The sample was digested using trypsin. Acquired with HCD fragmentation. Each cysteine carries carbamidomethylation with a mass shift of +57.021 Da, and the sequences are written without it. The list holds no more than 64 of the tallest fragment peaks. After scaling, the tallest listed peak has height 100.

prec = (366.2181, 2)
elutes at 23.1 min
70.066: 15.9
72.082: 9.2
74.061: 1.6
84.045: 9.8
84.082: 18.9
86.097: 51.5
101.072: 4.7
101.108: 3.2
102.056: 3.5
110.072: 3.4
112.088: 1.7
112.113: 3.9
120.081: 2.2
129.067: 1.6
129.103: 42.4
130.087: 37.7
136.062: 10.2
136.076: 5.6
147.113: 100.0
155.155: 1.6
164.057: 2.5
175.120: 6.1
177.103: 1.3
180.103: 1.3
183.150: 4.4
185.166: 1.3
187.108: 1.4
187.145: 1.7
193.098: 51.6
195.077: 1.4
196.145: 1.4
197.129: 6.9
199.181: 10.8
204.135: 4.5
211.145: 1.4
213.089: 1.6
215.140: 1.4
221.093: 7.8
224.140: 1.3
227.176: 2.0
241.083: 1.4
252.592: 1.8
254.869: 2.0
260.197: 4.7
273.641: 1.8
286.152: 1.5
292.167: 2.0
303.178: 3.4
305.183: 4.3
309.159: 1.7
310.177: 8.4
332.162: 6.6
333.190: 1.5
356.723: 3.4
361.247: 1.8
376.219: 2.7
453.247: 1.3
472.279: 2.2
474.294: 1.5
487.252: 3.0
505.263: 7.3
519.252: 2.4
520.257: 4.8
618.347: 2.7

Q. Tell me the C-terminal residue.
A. It is lysine (K).

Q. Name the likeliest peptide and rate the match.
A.
* LLEATGK (high)

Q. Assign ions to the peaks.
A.
* 74.061 = imm. T
* 84.045 = imm. E-H2O
* 84.082 = imm. K-NH3
* 86.097 = imm. L/I
* 101.108 = imm. K
* 102.056 = imm. E
* 129.103 = y1-H2O+
* 130.087 = y1-NH3+
* 147.113 = y1+
* 180.103 = y4-NH3++
* 187.108 = y2-NH3+
* 199.181 = a2+
* 204.135 = y2+
* 227.176 = b2+
* 305.183 = y3+
* 376.219 = y4+
* 487.252 = y5-H2O+
* 505.263 = y5+
* 618.347 = y6+

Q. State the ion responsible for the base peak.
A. Assignment for m/z 147.113: y1+, i.e. the last residue (K), charge 1+.

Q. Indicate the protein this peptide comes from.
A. Apolipoprotein B receptor (APOBR, Q0VD83), residues 399 to 405; the same sequence is also encoded elsewhere (other genes: 1).

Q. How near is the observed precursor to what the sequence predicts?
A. The mass error is -1.2 ppm, as the calculated m/z is 366.2185.